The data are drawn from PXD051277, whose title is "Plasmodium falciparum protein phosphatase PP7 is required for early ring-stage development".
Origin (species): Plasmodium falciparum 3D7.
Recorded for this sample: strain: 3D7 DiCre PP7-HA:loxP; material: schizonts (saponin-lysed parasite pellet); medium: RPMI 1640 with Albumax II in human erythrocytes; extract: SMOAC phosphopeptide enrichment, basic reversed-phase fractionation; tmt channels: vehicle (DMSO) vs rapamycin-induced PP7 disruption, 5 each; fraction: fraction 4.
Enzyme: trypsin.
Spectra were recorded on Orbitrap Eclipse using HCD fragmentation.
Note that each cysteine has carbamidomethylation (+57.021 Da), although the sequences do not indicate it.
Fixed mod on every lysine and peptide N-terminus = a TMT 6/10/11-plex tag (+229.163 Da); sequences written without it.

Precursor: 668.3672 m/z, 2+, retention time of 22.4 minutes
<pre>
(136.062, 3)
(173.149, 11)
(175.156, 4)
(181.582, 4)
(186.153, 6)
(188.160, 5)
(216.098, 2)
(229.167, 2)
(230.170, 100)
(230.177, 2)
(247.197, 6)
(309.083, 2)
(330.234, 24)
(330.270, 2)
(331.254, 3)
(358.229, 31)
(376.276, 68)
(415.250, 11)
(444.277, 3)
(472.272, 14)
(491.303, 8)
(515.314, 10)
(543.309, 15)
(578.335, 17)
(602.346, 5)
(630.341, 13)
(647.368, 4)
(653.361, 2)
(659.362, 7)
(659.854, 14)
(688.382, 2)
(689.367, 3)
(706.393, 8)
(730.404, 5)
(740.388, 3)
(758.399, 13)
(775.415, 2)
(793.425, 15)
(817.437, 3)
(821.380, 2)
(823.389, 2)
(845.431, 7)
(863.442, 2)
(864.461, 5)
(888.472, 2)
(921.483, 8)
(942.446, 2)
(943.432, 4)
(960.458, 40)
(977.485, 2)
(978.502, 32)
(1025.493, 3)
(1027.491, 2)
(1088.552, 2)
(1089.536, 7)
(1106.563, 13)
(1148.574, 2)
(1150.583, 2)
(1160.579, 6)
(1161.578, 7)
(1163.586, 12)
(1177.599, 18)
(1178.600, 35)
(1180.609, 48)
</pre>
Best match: GGAGASSGADK [0.55]; else GGAAGSSGADK [0.15]
The order of two neighbouring residues is in doubt.
Peak assignments, assuming the first:
m/z 216.098: int(GAS)
m/z 230.170: tag ion
m/z 376.276: y1
m/z 415.250: b3
m/z 444.277: a4
m/z 472.272: b4
m/z 491.303: y2
m/z 515.314: a5
m/z 543.309: b5
m/z 602.346: a6
m/z 630.341: b6
m/z 659.362: p-H2O++
m/z 659.854: p-NH3++
m/z 688.382: y5-H2O
m/z 689.367: y5-NH3
m/z 706.393: y5
m/z 775.415: y6-H2O
m/z 793.425: y6
m/z 817.437: a9
m/z 845.431: b9
m/z 864.461: y7
m/z 921.483: y8
m/z 942.446: b10-H2O
m/z 960.458: b10